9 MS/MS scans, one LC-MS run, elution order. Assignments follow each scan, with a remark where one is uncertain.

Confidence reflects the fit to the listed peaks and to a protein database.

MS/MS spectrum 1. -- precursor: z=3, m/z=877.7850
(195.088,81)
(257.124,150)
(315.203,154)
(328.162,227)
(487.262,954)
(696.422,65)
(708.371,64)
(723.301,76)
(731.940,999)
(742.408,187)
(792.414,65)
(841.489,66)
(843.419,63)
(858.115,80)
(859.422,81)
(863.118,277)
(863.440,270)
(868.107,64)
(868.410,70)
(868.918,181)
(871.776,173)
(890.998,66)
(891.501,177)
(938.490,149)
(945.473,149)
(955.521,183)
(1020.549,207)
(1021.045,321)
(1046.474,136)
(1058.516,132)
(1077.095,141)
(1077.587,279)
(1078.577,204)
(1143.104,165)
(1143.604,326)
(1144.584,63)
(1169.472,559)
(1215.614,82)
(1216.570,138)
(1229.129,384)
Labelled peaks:
mz,ion
742.408,y6
696.422,y12²⁺
731.940,y13²⁺
792.414,y21³⁺
257.124,b3
328.162,b4
1169.472,b11
945.473,b18²⁺
1058.516,b20²⁺
871.776,prec-H2O³⁺
Likeliest peptide: AANAMLEETTDAPILIGRPEVIER + a sodium ion in place of a proton (+21.982 Da) (site open)
Confidence: 0.40
Neutral mass: 2630.333 Da

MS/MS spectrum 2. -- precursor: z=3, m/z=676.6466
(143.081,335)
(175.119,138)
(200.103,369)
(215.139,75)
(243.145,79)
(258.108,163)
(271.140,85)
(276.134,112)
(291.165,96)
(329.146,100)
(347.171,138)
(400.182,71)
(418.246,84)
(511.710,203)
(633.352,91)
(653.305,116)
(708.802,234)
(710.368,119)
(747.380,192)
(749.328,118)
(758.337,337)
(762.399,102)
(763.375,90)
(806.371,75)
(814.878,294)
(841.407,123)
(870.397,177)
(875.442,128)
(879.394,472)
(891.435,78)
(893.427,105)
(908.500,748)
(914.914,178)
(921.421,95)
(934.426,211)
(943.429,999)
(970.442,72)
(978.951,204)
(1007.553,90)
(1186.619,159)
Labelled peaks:
mz,ion
291.165,y3
633.352,y6
762.399,y7
708.802,y13²⁺
758.337,y14²⁺
814.878,y15²⁺
879.394,y16²⁺
914.914,y17²⁺
943.429,y18²⁺
978.951,y19²⁺
143.081,b2
200.103,b3
271.140,b4
400.182,b5
749.328,y14-H2O²⁺
806.371,y15-NH3²⁺
870.397,y16-H2O²⁺
934.426,y18-H2O²⁺
970.442,y19-NH3²⁺
243.145,a4
215.139,internal-TI
258.108,internal-GAE
329.146,internal-AGAE
Likeliest peptide: AAGAEIVGAEDLMETIQSGK plus a calcium ion in place of two protons (+37.947 Da), site not determined
Confidence: 0.90
Neutral mass: 2026.918 Da

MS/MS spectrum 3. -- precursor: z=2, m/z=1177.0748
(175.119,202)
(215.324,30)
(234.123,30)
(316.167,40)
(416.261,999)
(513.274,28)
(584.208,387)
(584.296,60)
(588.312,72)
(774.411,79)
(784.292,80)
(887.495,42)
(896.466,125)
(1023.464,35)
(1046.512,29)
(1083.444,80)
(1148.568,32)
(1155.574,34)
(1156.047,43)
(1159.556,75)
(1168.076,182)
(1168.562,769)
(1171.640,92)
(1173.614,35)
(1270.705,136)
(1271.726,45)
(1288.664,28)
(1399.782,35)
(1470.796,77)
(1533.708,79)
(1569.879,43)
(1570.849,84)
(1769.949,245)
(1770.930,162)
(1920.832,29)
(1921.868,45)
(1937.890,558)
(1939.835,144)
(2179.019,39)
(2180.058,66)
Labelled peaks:
mz,ion
175.119,y1
416.261,y4
588.312,y6
774.411,y8
887.495,y9
1171.640,y12
1270.705,y13
1470.796,y15
1569.879,y16
1769.949,y18
1046.512,y21²⁺
584.208,b5
784.292,b7
1083.444,b10
1937.890,b19
2179.019,b22
513.274,y5-H2O
1920.832,b19-NH3
234.123,a2
1168.076,prec-H2O²⁺
1168.562,prec-NH3²⁺
Likeliest peptide: NFGQDAEVAEVGQVLSVGDGIAR and a sodium ion in place of a proton (+21.982 Da), position not fixed by the fragments
Confidence: 0.90
Neutral mass: 2352.135 Da

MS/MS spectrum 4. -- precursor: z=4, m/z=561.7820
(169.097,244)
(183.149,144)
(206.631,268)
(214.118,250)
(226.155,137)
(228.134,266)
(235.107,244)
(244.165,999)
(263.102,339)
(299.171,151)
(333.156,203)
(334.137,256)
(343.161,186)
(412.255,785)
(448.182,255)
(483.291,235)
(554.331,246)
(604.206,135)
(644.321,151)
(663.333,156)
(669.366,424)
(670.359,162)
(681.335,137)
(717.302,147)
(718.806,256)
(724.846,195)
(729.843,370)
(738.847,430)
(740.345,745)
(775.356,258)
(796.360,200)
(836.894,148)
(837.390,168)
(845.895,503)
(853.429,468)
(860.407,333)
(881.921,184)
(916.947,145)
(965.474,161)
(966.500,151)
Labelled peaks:
mz,ion
244.165,y2
412.255,y4
206.631,y4²⁺
483.291,y5
554.331,y6
718.806,y14²⁺
775.356,y15²⁺
860.407,y17²⁺
916.947,y18²⁺
965.474,y19²⁺
214.118,b2
226.155,y2-H2O
169.097,internal-AP
Likeliest peptide: VNTPIAVLVEEGESVDAAPAPK and a calcium ion in place of two protons (+37.947 Da), position not fixed by the fragments
Confidence: 0.90
Neutral mass: 2243.099 Da

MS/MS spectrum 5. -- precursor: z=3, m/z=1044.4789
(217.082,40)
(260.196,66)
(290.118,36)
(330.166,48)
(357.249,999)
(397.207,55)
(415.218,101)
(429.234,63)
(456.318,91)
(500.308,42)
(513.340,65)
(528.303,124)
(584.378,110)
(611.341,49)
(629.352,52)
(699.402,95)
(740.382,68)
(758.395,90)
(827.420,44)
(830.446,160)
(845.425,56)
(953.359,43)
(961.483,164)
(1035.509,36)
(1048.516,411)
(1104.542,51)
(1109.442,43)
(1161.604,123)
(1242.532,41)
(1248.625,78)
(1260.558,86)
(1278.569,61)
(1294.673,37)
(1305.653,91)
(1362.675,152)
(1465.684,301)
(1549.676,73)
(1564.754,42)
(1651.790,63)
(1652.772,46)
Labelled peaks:
mz,ion
260.196,y2
357.249,y3
456.318,y4
513.340,y5
584.378,y6
699.402,y7
830.446,y8
961.483,y9
1048.516,y10
1161.604,y11
1248.625,y12
1305.653,y13
1362.675,y14
1465.684,y15
1564.754,y16
1651.790,y17
415.218,b4
528.303,b5
629.352,b6
758.395,b7
845.425,b8
1278.569,b13
397.207,b4-H2O
611.341,b6-H2O
740.382,b7-H2O
827.420,b8-H2O
1260.558,b13-H2O
1549.676,b16-H2O
500.308,a5
217.082,internal-SE
290.118,internal-SMA
330.166,internal-SEI
429.234,internal-VSEI
Likeliest peptide: VVSEITESN[+0.9840]GSSSMASVCGGSLSMMDAGVPLK
Confidence: 0.80
Neutral mass: 3130.415 Da

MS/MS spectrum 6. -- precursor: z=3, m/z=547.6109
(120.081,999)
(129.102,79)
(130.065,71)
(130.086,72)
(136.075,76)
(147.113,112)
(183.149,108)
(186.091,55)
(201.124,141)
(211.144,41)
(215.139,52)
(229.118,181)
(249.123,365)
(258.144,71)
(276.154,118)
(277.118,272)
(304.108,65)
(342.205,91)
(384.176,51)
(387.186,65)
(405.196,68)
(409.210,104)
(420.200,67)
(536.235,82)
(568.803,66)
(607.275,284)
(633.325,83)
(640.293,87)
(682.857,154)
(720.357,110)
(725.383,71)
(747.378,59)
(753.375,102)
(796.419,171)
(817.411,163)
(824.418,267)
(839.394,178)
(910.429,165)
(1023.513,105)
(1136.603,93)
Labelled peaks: none made
Likeliest peptide: unassigned
Neutral mass: 1639.811 Da

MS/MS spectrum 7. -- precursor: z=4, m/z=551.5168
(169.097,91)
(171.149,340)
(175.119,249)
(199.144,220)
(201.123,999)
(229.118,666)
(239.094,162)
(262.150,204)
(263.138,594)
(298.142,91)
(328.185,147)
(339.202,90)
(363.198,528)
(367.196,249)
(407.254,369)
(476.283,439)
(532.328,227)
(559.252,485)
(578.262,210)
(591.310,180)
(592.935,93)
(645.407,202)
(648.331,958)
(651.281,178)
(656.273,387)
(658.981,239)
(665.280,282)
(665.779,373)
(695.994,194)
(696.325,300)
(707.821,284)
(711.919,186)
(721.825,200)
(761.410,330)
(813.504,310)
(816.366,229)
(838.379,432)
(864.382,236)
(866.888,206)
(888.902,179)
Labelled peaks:
mz,ion
175.119,y1
262.150,y2
363.198,y3
476.283,y4
591.310,y5
648.331,y6
761.410,y7
838.379,y15²⁺
888.902,y16²⁺
229.118,b2
328.185,b3
201.123,a2
171.149,internal-VV-CO
199.144,internal-VV
Likeliest peptide: VEVVTPEEYTGSIIGDLTSR, carrying a calcium ion in place of two protons (+37.947 Da) at an undetermined site
Confidence: 0.90
Neutral mass: 2202.038 Da

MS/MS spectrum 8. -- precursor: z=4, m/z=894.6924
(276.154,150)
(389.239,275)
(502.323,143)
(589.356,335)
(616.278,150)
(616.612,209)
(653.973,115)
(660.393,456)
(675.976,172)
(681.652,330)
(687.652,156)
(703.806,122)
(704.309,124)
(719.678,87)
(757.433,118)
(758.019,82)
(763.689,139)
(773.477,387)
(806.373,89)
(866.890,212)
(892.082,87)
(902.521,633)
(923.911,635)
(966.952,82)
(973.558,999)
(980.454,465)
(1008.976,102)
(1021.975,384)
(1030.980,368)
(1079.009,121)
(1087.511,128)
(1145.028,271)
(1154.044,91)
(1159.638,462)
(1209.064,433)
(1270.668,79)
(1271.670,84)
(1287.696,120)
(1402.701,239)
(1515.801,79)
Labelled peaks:
mz,ion
276.154,y2
389.239,y3
502.323,y4
589.356,y5
660.393,y6
773.477,y7
902.521,y8
973.558,y9
1159.638,y10
1287.696,y11
1515.801,y13
703.806,b13²⁺
866.890,b17²⁺
923.911,b18²⁺
616.278,b18³⁺
980.454,b19²⁺
653.973,b19³⁺
1030.980,b20²⁺
687.652,b20³⁺
1087.511,b21²⁺
1145.028,b22²⁺
763.689,b22³⁺
1209.064,b23²⁺
806.373,b23³⁺
892.082,b25³⁺
1270.668,y11-NH3
1021.975,b20-H2O²⁺
1079.009,b21-NH3²⁺
616.612,b18³⁺ iso1
704.309,b13²⁺ iso1
1271.670,y11-NH3 iso1
Likeliest peptide: KGD[-18.0106]M[+15.9949]VLLHGCCHNPTGANLTLDQWAEIASILEK
Confidence: 0.30
Neutral mass: 3574.740 Da

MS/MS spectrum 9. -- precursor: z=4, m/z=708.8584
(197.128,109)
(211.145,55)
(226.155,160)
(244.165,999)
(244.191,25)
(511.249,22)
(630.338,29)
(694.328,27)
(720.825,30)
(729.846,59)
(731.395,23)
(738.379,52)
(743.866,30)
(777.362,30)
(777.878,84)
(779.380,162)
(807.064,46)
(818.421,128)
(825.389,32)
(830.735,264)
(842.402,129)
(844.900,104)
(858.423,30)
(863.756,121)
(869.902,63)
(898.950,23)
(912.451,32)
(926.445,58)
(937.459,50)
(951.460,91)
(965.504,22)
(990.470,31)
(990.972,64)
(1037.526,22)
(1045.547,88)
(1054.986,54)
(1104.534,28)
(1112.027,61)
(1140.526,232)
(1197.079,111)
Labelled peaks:
mz,ion
244.165,y2
630.338,y6
731.395,y7
818.421,y8
1045.547,y11
842.402,y17²⁺
898.950,y18²⁺
197.128,b2
738.379,b7
965.504,b9
226.155,y2-H2O
211.145,internal-PL
511.249,internal-PLGNE
Likeliest peptide: VPLGNEQINAIEAVAMVGGLSTSLADPK and a calcium ion in place of two protons (+37.947 Da), position not fixed by the fragments
Confidence: 0.40
Neutral mass: 2831.404 Da

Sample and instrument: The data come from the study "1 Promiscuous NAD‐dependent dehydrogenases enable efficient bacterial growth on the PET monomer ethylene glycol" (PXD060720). The material is from Paracoccus denitrificans SD1. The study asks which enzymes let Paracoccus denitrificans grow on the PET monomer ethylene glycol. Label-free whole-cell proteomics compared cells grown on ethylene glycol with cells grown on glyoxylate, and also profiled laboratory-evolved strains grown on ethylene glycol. Cell pellets lysed in detergent with heat and sonication, reduced (TCEP), alkylated (iodoacetamide), SP3 cleanup and tryptic digest, C18 desalting; nanoLC C18 reversed-phase, Orbitrap, data-independent acquisition. Sample details: material: cells. Enzymatic digestion was performed using trypsin. Instrument and fragmentation method: Orbitrap Exploris 480, HCD.